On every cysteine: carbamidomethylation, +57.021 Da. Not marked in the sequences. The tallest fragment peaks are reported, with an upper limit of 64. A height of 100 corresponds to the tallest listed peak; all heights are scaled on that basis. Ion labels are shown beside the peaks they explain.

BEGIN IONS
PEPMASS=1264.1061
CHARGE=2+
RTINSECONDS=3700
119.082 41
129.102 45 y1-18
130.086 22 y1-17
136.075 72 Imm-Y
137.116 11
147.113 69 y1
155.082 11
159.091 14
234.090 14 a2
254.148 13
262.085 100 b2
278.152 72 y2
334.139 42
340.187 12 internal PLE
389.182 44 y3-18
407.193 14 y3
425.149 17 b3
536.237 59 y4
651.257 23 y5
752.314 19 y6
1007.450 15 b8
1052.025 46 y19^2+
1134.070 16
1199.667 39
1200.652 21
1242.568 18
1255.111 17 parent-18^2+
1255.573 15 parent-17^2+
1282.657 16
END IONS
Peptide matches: {"TCYPLESRPSLSLGTITDEEMK": 0.90}
Modified residues: only the fixed ones; Calculated mass: 2526.1982 Da; Precursor error: -0.2 ppm; Intensity explained: 74%; Protein: Nuclear mitotic apparatus protein 1 (NUMA1, Q14980); Location: 1936-1957; Observed mass: 2526.198 Da

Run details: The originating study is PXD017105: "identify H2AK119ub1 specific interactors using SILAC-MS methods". Sample organism: Homo sapiens. Experimental condition: strain: HEK293T; material: nuclear extract pull-down; extract: mononucleosome pull-down, in-gel digest; bait: H2AK119ub1 mononucleosome and unmodified H2A mononucleosome mixed. Proteins were proteolysed with trypsin. Which instrument and fragmentation? Q Exactive and HCD.